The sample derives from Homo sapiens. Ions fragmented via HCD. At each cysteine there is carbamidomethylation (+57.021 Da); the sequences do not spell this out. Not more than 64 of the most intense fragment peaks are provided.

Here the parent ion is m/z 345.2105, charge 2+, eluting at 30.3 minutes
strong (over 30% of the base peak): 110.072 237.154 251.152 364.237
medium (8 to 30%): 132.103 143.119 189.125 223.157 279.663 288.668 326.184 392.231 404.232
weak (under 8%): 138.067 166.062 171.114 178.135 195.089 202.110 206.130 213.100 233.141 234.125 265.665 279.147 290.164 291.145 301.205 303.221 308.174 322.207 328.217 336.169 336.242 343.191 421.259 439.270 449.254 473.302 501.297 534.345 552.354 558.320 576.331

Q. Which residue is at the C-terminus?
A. Leucine or isoleucine (L/I)

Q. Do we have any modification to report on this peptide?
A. No, there is none to report.

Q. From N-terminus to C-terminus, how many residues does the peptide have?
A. A total of 6 residues.

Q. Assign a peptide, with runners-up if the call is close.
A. HLLHGL, 0.85 or HILHGL, 0.10

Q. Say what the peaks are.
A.
ion	m/z
imm(H)	110.072
b2	251.152
b3	364.237
y3	326.184
a2	223.157
y2	189.125
y1	132.103
b5²⁺	279.663
internal HG	195.089
y4	439.270
y3-H2O	308.174
y5	552.354
a4	473.302
y4-H2O	421.259
b4	501.297
b5	558.320
y2-H2O	171.114
a3	336.242
b2-H2O	233.141

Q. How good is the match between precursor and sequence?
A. The mass error is +6.4 ppm, as the calculated m/z is 345.2083.

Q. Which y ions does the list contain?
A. y1, y2, y3, y4 and y5.